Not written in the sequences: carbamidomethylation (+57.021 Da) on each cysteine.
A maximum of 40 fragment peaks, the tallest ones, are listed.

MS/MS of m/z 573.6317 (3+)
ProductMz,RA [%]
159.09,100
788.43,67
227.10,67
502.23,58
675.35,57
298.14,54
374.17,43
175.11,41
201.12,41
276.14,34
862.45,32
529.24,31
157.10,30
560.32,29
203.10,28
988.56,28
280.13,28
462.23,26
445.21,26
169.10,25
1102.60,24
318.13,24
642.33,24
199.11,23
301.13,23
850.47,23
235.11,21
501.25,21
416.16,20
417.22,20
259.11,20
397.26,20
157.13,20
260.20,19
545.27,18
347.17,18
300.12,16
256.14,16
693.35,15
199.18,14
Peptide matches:
1) TTDLWNSLIDYHIK | 99%
Modified residues: none
Theoretical neutral mass: 1717.8675 Da
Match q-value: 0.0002
Order not shown by the fragments: L4-W5, S7-L8, I13-K14
Identified fragments: 159.09 immonium W, 175.11 a2, 203.10 b2, 260.20 y2, 300.12 b3-H2O, 318.13 b3, 397.26 y3, 416.16 internal DYH, 501.25 internal LWNS, 529.24 internal DLWN, 560.32 y4, 675.35 y5, 788.43 y6, 988.56 y8, 1102.60 y9

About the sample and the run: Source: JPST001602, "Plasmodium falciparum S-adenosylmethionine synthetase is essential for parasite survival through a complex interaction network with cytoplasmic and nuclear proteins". Protease used: trypsin. Fragmented by HCD.